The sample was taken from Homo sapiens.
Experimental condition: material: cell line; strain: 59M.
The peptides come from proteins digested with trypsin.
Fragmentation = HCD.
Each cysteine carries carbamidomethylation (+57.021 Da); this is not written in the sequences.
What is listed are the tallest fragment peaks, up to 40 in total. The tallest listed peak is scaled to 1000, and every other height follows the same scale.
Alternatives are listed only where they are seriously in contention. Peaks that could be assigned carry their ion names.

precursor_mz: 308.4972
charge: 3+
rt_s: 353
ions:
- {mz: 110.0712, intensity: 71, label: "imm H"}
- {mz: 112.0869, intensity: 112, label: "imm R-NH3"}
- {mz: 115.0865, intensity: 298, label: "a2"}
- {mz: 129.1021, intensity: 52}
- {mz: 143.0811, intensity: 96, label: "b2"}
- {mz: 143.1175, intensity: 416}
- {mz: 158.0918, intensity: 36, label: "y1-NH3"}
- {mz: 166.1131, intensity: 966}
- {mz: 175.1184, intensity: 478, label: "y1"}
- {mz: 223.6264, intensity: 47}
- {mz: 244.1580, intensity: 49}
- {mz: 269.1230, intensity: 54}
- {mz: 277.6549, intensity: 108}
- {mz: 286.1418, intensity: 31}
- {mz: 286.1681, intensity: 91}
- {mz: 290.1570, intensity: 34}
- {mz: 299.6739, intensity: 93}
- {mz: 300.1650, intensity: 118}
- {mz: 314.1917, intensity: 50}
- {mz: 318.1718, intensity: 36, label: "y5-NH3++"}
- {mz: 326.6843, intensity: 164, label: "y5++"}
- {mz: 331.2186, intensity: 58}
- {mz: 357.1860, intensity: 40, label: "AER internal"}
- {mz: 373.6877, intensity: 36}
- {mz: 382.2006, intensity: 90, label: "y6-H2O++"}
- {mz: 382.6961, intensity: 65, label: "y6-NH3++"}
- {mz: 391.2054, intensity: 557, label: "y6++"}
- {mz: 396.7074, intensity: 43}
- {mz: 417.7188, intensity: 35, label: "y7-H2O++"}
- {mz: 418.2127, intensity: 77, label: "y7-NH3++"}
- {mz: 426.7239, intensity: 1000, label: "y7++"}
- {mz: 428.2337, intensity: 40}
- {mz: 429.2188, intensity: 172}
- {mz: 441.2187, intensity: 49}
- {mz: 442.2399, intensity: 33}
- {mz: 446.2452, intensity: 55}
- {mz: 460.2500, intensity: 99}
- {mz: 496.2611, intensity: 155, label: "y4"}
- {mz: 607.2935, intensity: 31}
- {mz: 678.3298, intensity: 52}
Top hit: AAERPSHR - 0.99
Modified residues: none | Intensity explained: 54% | Bond coverage: 5 of 7 | Species: Homo sapiens | Precursor neutral mass: 922.470 Da | Order not shown by the fragments: P5-H7